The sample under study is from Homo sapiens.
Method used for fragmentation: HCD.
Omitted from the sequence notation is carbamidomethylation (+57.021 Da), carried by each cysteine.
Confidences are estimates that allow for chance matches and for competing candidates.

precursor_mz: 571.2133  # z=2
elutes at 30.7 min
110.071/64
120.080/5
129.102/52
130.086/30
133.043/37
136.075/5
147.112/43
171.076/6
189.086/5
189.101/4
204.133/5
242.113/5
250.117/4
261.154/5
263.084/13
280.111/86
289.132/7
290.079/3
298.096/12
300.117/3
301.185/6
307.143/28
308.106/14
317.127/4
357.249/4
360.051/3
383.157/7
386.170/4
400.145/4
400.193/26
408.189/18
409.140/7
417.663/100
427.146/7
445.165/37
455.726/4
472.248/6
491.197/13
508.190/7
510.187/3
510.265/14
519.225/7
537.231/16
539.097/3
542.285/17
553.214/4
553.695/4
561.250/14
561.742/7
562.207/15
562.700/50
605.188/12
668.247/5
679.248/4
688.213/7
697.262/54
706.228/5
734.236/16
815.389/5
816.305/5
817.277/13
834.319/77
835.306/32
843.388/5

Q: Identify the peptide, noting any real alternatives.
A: CFHCETCK, probability 99%

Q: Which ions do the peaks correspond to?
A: 147.112 (y1+ +K) | 307.143 (y2+ +C) | 408.189 (y3+ +T) | 537.231 (y4+ +E) | 697.262 (y5+ +C) | 834.319 (y6+ +H) | 417.663 (y6++) | 491.197 (y7++ +F) | 308.106 (b2+ +CF) | 445.165 (b3+ +H) | 605.188 (b4+ +C) | 734.236 (b5+ +E) | 129.102 (y1-H2O+) | 130.086 (y1-NH3+) | 289.132 (y2-H2O+) | 519.225 (y4-H2O+) | 679.248 (y5-H2O+) | 816.305 (y6-H2O+) | 817.277 (b6-H2O+) | 409.140 (b6-H2O++) | 133.043 (a1+) | 280.111 (a2+) | 562.207 (prec-H2O++) | 562.700 (prec-NH3++) | 290.079 (int. CE) | 298.096 (int. HC) | 110.071 (Imm-H) | 120.080 (Imm-F)

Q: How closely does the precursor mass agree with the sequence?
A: Computed m/z 571.2148, giving -2.6 ppm error.

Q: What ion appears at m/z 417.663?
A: The peak at m/z 417.663 comes from y6++, that is, the last 6 residues (HCETCK), charge 2+.

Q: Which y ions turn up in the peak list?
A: y1, y2, y3, y4, y5, y6 and y7.

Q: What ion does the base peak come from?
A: m/z 417.663 represents y6++, namely the last 6 residues (HCETCK), charge 2+.